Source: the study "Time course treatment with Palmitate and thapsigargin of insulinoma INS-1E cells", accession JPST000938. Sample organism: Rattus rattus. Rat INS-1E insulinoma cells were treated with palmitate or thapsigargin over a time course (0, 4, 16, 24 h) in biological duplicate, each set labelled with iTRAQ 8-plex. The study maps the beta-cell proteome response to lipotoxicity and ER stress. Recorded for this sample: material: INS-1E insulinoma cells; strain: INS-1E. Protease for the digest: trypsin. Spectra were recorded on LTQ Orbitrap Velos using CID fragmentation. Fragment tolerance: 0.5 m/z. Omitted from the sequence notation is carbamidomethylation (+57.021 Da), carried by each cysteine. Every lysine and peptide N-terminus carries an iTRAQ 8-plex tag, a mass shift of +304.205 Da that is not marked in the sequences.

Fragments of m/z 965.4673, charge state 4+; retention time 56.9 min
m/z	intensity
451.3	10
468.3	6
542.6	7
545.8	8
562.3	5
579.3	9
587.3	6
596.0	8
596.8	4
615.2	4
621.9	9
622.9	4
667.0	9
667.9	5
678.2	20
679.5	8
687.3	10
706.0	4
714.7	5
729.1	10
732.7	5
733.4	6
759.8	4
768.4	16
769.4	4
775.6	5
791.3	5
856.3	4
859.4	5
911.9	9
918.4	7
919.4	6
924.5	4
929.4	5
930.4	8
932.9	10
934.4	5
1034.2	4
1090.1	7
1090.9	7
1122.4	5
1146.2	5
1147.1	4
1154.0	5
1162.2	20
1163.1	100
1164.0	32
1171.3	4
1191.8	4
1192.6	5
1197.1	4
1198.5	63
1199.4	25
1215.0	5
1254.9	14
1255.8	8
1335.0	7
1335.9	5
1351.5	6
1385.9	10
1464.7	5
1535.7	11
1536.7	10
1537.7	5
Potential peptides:
1. YM[Dioxidation]NCGQTCIAPDYILCEASLQDQIVQK [leaning, 80%]
Measured neutral mass: 3857.840 Da
Peak identities: 451.3 is y(1), 468.3 is b(1), 545.8 is b(6)(2+), 579.3 is y(2), 678.2 is y(3), 768.4 is b(10)(2+), 1163.1 is y(17)(2+), 1198.5 is y(18)(2+), 1254.9 is y(19)(2+), 1335.0 is y(20)(2+), 1351.5 is b(8), 1464.7 is b(9), 1535.7 is b(10), 1536.7 is b(10) isotope